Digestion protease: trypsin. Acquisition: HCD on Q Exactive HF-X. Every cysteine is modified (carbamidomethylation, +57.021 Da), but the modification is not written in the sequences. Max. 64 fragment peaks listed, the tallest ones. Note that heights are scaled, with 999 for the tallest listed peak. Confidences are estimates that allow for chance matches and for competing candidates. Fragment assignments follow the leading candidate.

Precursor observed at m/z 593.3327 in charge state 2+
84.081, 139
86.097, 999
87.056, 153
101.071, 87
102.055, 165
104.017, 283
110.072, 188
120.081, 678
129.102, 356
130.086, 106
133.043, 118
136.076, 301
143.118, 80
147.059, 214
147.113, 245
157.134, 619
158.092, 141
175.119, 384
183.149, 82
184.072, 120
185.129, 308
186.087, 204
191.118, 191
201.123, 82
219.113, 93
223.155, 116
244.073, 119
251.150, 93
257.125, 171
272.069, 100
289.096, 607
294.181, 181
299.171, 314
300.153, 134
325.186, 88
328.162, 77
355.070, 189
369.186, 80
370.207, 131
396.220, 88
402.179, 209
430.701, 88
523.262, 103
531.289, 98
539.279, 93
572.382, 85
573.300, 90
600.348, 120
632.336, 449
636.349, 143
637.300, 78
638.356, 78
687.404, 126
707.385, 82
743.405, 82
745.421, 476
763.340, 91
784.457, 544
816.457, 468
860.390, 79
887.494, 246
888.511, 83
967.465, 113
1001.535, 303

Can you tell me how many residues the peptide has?
11 residues.

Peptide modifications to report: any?
No, none.

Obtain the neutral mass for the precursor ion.
In daltons, 1184.651, from (m/z − 1.00728) × 2.

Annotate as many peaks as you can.
  175.119 y1+ +R
  632.336 y5+
  745.421 y6+ +L
  816.457 y7+ +A
  887.494 y8+ +A
  1001.535 y9+ +N
  185.129 b2+ +AL
  299.171 b3+ +N
  370.207 b4+ +A
  158.092 y1-NH3+
  157.134 a2+
  257.125 internal-NAA
  86.097 imm(L/I)
  87.056 imm(N)
  101.071 imm(Q)
  102.055 imm(E)

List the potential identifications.
ALNAALSQIER
Estimated confidence: 99%
Another precursor seems to contribute: HISAGGLATCGILM[Oxidation]SDR [z=3] - b2+ 251.150, b6+ 523.262, b7+ 636.349, y5+ 637.300, b8+ 707.385